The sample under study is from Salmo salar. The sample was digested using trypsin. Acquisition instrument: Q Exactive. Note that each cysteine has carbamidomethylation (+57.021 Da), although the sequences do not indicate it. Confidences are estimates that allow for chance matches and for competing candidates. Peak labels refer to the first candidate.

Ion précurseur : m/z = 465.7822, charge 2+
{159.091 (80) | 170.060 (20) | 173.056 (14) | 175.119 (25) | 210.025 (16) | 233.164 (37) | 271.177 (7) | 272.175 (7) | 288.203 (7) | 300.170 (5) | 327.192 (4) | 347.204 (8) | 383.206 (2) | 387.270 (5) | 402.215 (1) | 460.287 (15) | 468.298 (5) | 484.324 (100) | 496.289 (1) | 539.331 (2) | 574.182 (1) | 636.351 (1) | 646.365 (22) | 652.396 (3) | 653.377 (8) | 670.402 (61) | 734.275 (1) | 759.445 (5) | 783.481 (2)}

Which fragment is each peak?
y4 484.32
imm. W 159.09
y5 670.40
a2 233.16
y1 175.12
y5-NH3 653.38
y2 288.20
int. LW-CO 272.18
y2-NH3 271.18
y3 387.27
int. LW 300.17
y5-NH3^2+ 327.19
y6 783.48
int. WPV 383.21
int. LWPV 496.29

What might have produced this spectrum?
FLWPVLR (99%)

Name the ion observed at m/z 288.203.
The annotation at m/z 288.203 is y2, which stands for the last 2 residues (LR), charge 1+.